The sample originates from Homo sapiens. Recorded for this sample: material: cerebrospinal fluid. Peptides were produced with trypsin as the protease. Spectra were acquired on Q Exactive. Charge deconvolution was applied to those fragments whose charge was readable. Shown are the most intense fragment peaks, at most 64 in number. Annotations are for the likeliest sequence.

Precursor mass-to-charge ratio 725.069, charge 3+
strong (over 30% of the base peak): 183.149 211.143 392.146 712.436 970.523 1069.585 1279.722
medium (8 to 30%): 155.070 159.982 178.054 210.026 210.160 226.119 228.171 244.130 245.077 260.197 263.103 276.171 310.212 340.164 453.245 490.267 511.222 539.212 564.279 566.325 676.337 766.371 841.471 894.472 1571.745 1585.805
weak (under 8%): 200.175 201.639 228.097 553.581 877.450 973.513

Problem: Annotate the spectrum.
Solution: 712.436 is y6; 1279.722 is y11; 211.143 is b2-NH3; 392.146 is internal FDE; 970.523 is y8; 1069.585 is y9; 260.197 is y2; 894.472 is b7; 276.171 is internal FK; 539.212 is internal FDEF; 766.371 is b6; 263.103 is internal FD; 340.164 is internal PQN; 228.171 is b2; 453.245 is internal PQNL; 310.212 is internal PLV; 226.119 is internal PQ; 490.267 is b4; 210.160 is b2-H2O; 841.471 is y7; 245.077 is internal DE; 877.450 is b7-NH3; 200.175 is a2; 973.513 is y16++

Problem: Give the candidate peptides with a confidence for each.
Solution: KVFDEFKPLVEEPQNLIK
Estimated probability: 99%

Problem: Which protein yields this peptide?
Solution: Albumin (ALB, P02768), residues 396 to 413.

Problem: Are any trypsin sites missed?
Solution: n = 1; after K1.

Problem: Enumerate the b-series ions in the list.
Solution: b2, b4, b6 and b7.